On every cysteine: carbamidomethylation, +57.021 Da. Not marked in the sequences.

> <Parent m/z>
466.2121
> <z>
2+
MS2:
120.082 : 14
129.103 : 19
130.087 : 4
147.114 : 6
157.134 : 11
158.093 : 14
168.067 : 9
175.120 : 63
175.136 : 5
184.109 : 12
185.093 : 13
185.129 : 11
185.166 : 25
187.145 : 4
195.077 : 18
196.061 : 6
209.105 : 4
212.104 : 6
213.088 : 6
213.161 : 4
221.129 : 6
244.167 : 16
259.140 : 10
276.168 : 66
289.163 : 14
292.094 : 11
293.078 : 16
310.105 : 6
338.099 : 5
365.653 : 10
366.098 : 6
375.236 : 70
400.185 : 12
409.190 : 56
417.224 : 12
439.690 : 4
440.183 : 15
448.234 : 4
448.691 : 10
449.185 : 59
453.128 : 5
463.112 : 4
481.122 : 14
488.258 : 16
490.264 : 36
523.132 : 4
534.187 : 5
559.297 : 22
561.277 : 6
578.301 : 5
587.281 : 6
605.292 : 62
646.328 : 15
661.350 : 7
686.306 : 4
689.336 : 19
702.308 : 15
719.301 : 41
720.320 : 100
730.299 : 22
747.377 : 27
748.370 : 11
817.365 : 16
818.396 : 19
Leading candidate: NPDDDVTR (very strong, 99%)
Mods: none
Molecular formula: C36H58N12O17
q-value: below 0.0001
Order not shown by the fragments: none
Peak identities:
* 158.093 = y1-NH3
* 175.120 = y1
* 184.109 = a2
* 185.093 = internal PD-CO
* 195.077 = b2-NH3
* 212.104 = b2
* 213.088 = internal PD
* 259.140 = y2-NH3
* 276.168 = y2
* 310.105 = b3-NH3
* 375.236 = y3
* 400.185 = y7-H2O 2+
* 409.190 = y7 2+
* 490.264 = y4
* 587.281 = y5-H2O
* 605.292 = y5
* 702.308 = y6-H2O
* 720.320 = y6
* 817.365 = y7

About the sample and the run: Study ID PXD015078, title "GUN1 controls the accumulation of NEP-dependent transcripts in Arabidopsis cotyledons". The sample was prepared from Arabidopsis thaliana. Recorded for this sample: strain: Col-0; genotype: wild type; material: seedlings (cotyledons); treatment: lincomycin; time: 6 days after sowing; extract: soluble protein fraction. Enzyme used for proteolysis: trypsin. The instrument was Q Exactive.